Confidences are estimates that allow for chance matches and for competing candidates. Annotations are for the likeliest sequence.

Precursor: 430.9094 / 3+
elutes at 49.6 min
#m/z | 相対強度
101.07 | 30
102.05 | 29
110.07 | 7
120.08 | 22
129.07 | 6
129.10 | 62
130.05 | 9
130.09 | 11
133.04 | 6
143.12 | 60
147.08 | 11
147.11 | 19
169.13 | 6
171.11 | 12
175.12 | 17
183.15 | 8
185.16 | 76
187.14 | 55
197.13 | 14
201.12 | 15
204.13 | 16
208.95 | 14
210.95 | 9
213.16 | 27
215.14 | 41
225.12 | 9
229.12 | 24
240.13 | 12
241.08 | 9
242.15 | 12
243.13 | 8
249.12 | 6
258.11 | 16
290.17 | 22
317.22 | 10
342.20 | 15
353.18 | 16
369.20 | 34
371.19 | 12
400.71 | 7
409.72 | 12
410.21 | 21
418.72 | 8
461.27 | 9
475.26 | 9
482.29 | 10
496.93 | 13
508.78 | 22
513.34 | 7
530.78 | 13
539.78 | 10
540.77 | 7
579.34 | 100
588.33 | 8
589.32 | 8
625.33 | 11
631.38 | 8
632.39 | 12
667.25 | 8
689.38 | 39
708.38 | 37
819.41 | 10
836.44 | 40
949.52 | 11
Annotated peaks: 101.07 -> immonium Q | 102.05 -> immonium E | 110.07 -> immonium H | 175.12 -> y1 | 185.16 -> a2 | 213.16 -> b2 | 290.17 -> y5^2+ | 342.20 -> b3 | 353.18 -> internal EIQ-18 | 369.20 -> y3 | 371.19 -> internal EIQ | 409.72 -> y7-18^2+ | 410.21 -> y7-17^2+ | 418.72 -> y7^2+ | 475.26 -> y8^2+ | 530.78 -> y9-18^2+ | 539.78 -> y9^2+ | 579.34 -> y5 | 589.32 -> y10^2+ | 708.38 -> y6 | 819.41 -> y7-17 | 836.44 -> y7 | 949.52 -> y8
Match: IVEIQEPIGHR, almost certain, 99%
Formula: C57H95N17O17
Explained intensity: 46%
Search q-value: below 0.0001
Residues whose order the peaks leave open: P7-I8, G9-H10

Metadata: Sample conditions: material: tempeh; extract: SDS lysate, S-Trap tryptic peptides. Proteins were digested with trypsin. Run on Orbitrap Exploris 480, fragmented with HCD.